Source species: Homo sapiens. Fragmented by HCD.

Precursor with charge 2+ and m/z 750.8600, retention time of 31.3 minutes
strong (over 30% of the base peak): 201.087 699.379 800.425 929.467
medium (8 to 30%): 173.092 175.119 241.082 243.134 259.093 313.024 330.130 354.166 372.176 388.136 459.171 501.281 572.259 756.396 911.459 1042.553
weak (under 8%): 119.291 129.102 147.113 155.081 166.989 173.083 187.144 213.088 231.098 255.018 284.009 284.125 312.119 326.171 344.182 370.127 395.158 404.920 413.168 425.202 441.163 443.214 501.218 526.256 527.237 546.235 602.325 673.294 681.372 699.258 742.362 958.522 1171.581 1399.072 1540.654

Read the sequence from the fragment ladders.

A neutral mass of 1499.705 Da follows from the precursor at m/z 750.8600 with charge 2+.

y series, reading in from the C-terminus, initial value water plus a proton (19.018):
y1 175.119: +156.101 = R
y? 501.281: +326.162 = a gap (residues unknown)
y? 602.325: +101.044 = T
y? 699.379: +97.054 = P
y? 800.425: +101.046 = T
y? 929.467: +129.042 = E
y? 1042.553: +113.086 = L/I
y? 1171.581: +129.028 = E
MH+ exceeds the last y ion by 329.13, corresponding to a gap (residues unknown)

b series, read from the N-terminus, beginning at a proton (1.007):
b2 201.087: +200.080 = a gap consistent with A + E
b3 330.130: +129.043 = E
b4 459.171: +129.041 = E
b5 572.259: +113.088 = L/I

Partial sequence: <200.080>EELETPT<326.162>R. L = Leu or Ile.

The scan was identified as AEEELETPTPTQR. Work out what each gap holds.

200.080 Da is AE, whose residues add up to 200.080.
326.162 Da is PTQ, whose residues add up to 326.159.
Peptide mass: 1499.710 Da (calculated).

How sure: 99%
Peak assignments: 175.119 is y1 +R; 501.281 is y4 +PTQ; 602.325 is y5 +T; 699.379 is y6 +P; 800.425 is y7 +T; 929.467 is y8 +E; 1042.553 is y9 +L; 1171.581 is y10 +E; 201.087 is b2 +AE; 330.130 is b3 +E; 459.171 is b4 +E; 572.259 is b5 +L; 681.372 is y6-H2O; 911.459 is y8-H2O; 312.119 is b3-H2O; 441.163 is b4-H2O; 173.092 is a2; 213.088 is int. ET-H2O; 231.098 is int. ET; 241.082 is int. EE-H2O; 243.134 is int. EL; 259.093 is int. EE; 326.171 is int. LET-H2O; 344.182 is int. LET; 354.166 is int. EEL-H2O; 370.127 is int. EEE-H2O; 372.176 is int. EEL; 388.136 is int. EEE; 501.218 is int. EEEL